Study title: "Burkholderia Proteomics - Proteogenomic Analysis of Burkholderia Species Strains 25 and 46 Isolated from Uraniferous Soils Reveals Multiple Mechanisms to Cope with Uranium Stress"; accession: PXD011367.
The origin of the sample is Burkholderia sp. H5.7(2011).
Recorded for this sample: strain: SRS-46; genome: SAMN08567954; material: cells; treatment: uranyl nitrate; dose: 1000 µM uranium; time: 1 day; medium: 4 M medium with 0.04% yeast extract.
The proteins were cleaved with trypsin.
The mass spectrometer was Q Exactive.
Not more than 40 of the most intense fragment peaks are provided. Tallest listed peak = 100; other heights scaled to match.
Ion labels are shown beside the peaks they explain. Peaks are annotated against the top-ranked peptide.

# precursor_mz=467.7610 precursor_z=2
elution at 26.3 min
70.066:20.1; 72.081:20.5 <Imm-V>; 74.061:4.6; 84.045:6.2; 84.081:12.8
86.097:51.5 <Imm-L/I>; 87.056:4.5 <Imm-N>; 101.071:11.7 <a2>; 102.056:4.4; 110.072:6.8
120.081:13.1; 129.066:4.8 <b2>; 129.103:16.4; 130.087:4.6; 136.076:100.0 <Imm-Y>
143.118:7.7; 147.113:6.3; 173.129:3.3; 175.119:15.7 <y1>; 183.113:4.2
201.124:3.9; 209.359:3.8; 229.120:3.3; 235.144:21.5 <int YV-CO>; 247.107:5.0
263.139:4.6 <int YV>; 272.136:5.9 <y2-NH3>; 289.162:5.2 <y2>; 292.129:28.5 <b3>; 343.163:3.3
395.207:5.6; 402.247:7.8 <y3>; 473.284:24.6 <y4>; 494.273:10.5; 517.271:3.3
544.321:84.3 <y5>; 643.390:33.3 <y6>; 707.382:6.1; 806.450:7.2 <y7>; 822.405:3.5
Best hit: GAYVAAINR (confident)
Formula: C41H67N13O12
Order not fixed by the main ion series: G1-A2